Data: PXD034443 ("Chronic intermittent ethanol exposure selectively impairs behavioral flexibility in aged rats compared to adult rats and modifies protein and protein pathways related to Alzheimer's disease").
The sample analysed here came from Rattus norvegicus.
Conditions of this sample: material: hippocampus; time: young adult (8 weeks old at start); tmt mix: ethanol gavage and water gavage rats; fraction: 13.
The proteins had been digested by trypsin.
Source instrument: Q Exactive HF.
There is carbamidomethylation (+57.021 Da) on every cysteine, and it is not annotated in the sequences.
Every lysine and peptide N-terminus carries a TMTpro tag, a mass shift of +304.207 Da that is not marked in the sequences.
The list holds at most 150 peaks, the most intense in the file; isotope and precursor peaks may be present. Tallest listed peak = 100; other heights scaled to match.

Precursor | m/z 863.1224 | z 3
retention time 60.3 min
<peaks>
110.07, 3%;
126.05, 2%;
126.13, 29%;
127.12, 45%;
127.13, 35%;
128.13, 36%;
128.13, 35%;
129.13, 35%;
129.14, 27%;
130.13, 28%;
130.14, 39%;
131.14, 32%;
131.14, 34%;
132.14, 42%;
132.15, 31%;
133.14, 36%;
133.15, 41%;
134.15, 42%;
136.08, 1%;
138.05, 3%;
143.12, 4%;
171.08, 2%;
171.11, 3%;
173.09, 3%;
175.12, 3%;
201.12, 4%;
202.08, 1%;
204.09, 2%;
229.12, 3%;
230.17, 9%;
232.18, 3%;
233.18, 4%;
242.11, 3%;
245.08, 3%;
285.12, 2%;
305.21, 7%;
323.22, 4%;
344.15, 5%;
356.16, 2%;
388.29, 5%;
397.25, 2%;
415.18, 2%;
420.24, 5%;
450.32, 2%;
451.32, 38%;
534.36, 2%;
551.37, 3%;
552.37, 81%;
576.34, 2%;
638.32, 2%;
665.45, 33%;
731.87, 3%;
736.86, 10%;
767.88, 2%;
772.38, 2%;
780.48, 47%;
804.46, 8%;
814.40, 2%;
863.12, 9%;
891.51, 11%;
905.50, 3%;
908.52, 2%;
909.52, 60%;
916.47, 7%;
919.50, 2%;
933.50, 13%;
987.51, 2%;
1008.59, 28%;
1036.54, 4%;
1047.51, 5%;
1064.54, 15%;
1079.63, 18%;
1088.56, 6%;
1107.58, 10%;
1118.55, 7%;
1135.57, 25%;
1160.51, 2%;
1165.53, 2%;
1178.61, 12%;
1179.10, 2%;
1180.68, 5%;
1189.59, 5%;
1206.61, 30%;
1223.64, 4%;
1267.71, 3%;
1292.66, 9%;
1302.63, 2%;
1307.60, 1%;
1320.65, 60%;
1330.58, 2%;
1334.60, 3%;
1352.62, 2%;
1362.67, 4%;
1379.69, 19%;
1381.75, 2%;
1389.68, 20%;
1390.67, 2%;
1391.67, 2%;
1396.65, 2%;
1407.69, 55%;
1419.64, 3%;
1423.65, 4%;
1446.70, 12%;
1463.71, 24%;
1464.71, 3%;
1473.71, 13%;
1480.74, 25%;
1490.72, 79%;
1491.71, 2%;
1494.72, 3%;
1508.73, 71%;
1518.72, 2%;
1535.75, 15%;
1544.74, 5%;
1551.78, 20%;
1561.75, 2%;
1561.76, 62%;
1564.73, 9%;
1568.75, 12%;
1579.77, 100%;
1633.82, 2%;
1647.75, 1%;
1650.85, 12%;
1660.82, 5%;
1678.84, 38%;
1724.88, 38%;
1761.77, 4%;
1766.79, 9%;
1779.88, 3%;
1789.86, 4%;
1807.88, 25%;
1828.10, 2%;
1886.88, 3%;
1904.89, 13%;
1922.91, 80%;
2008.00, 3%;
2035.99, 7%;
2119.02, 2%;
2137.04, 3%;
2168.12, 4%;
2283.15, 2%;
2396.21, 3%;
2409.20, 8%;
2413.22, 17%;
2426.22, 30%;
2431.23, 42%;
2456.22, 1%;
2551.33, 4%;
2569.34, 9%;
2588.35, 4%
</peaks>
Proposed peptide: DRVEEMAANSTAVEDITK 99%
Modified residues: only the fixed ones; Monoisotopic mass: 2586.3456 Da; Bonds covered: 17 of 17; Organism: Rattus norvegicus
Interpreted peaks: tag reporter = 126.13 | tag reporter = 127.12 | tag reporter = 127.13 | tag reporter = 128.13 | tag reporter = 128.13 | tag reporter = 129.13 | tag reporter = 129.14 | tag reporter = 130.13 | tag reporter = 130.14 | tag reporter = 131.14 | tag reporter = 131.14 | tag reporter = 132.14 | tag reporter = 132.15 | tag reporter = 133.14 | tag reporter = 133.15 | tag reporter = 134.15 | AV-CO internal = 143.12 | AV internal = 171.11 | TA internal = 173.09 | VE-CO internal = 201.12 | NS internal = 202.08 | VE internal = 229.12 | ED internal = 245.08 | cleaved tag = 305.21 | VED internal = 344.15 | AVED internal = 415.18 | b1 = 420.24 | y1 = 451.32 | y2-H2O = 534.36 | y2 = 552.37 | b2 = 576.34 | y15+++ = 638.32 | y3 = 665.45 | y4 = 780.48 | b4 = 804.46 | precursor+++ = 863.12 | y5-H2O = 891.51 | a5 = 905.50 | y5 = 909.52 | b5-NH3 = 916.47 | b5 = 933.50 | y6 = 1008.59 | a6 = 1036.54 | b6-NH3 = 1047.51 | b6 = 1064.54 | y7 = 1079.63 | a7 = 1107.58 | b7-NH3 = 1118.55 | b7 = 1135.57 | a8 = 1178.61 | y8 = 1180.68 | b8-NH3 = 1189.59 | b8 = 1206.61 | y9 = 1267.71 | a9 = 1292.66 | b9 = 1320.65 | a10 = 1379.69 | y10 = 1381.75 | b10-H2O = 1389.68 | b10-H2O M+1 = 1390.67 | b10-H2O M+2 = 1391.67 | b10 = 1407.69 | a11 = 1480.74 | b11-H2O = 1490.72 | b11 = 1508.73 | a12 = 1551.78 | b12-H2O = 1561.76 | b12 = 1579.77 | a13 = 1650.85 | b13-H2O = 1660.82 | b13 = 1678.84 | a14 = 1779.88 | b14-H2O = 1789.86 | b14 = 1807.88 | b15-H2O = 1904.89 | b15 = 1922.91 | a16 = 2008.00 | b16 = 2035.99 | b17-H2O = 2119.02 | b17 = 2137.04 | y17 = 2168.12